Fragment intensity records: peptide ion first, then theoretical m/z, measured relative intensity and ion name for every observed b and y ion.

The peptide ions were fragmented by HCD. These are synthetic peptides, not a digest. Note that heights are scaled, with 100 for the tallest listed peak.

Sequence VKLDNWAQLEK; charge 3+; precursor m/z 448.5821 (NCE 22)
147.11 16 y_1
195.12 1 y_3²⁺
228.17 12 b_2
228.64 1 b_4²⁺
259.15 10 y_4²⁺
276.16 14 y_2
285.67 4 b_5²⁺
294.67 15 y_5²⁺
341.25 2 b_3
378.71 46 b_6²⁺
387.71 18 y_6²⁺
389.24 37 y_3
414.22 15 b_7²⁺
444.73 2 y_7²⁺
456.28 7 b_4
478.25 4 b_8²⁺
502.25 1 y_8²⁺
517.30 100 y_4
534.80 1 b_9²⁺
558.79 5 y_9²⁺
570.32 21 b_5
588.34 99 y_5
599.32 4 b_10²⁺
622.84 21 y_10²⁺
756.40 20 b_6
774.41 6 y_6
827.44 5 b_7
888.46 1 y_7
955.50 3 b_8
1003.48 1 y_8
1068.58 1 b_9
1116.57 1 y_9

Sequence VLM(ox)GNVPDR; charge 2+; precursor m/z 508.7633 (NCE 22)
175.12 5 y_1
213.16 49 b_2
290.15 2 y_2
360.20 25 b_3
387.20 67 y_3
402.69 100 y_7²⁺
417.22 3 b_4
459.23 65 y_8²⁺
486.27 13 y_4
531.26 7 b_5
600.31 7 y_5
630.33 17 b_6
657.33 57 y_6
727.38 1 b_7
804.37 68 y_7
842.41 1 b_8
917.45 3 y_8

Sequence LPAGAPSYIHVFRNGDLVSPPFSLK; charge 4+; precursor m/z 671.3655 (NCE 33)
147.11 50 y_1
211.14 51 b_2
260.20 11 y_2
282.18 16 b_3
344.71 18 y_6²⁺
347.23 17 y_3
477.26 9 y_13³⁺
565.96 17 b_16³⁺
591.35 23 y_5
605.00 11 y_16³⁺
665.69 12 b_19³⁺
688.40 82 y_6
757.39 21 b_8
758.41 100 y_20³⁺
775.43 50 y_7
779.41 17 b_22³⁺
788.93 32 y_14²⁺
801.09 35 y_22³⁺
808.42 14 b_23³⁺
824.77 55 y_23³⁺
838.46 44 y_15²⁺
848.43 28 b_16²⁺
857.12 19 y_24³⁺
874.50 17 y_8
906.99 76 y_16²⁺
963.53 37 y_17²⁺
987.59 15 y_9
1137.11 18 y_20²⁺

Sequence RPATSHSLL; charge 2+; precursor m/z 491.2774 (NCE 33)
132.10 2 y_1
245.19 6 y_2
254.16 1 b_2
325.20 1 b_3
325.67 60 b_6²⁺
332.22 1 y_3
369.19 100 b_7²⁺
425.73 13 b_8²⁺
513.28 26 b_5
650.34 20 b_6
737.37 13 b_7
825.45 1 y_8
850.45 1 b_8

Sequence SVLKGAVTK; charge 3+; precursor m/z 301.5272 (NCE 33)
147.11 43 y_1
187.11 17 b_2
248.16 89 y_2
302.19 12 y_6²⁺
347.23 20 y_3
358.74 4 y_7²⁺
408.27 1 y_8²⁺
418.27 9 y_4
475.29 100 y_5
556.35 1 b_6
603.38 42 y_6
716.47 4 y_7

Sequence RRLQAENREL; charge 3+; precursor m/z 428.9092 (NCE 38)
132.10 24 y_1
157.11 36 b_2²⁺
213.65 6 b_3²⁺
277.68 17 b_4²⁺
313.20 20 b_5²⁺
366.19 5 y_6²⁺
377.72 80 b_6²⁺
417.25 15 y_3
426.29 71 b_3
434.74 82 b_7²⁺
531.29 100 y_4
564.81 5 y_9²⁺
660.33 59 y_5
731.37 63 y_6
859.43 27 y_7
868.47 14 b_7
972.51 14 y_8

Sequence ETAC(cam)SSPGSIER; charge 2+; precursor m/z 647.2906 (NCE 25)
175.12 4 y_1
231.10 7 b_2
302.13 4 b_3
304.16 8 y_2
329.68 2 y_6²⁺
417.25 5 y_3
462.17 7 b_4
496.73 15 y_9²⁺
504.28 3 y_4
532.25 12 y_10²⁺
549.20 3 b_5
561.30 6 y_5
582.77 3 y_11²⁺
636.23 4 b_6
658.35 100 y_6
745.38 36 y_7
790.30 1 b_8
832.42 51 y_8
877.34 1 b_9
990.42 1 b_10
992.45 22 y_9
1063.48 14 y_10
1119.46 1 b_11

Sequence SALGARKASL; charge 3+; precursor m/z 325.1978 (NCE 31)
132.10 18 y_1
159.08 18 b_2
219.13 16 y_2
342.71 7 b_7²⁺
351.72 28 y_7²⁺
408.26 16 y_8²⁺
645.40 7 y_6
684.42 13 b_7
702.43 100 y_7
815.51 7 y_8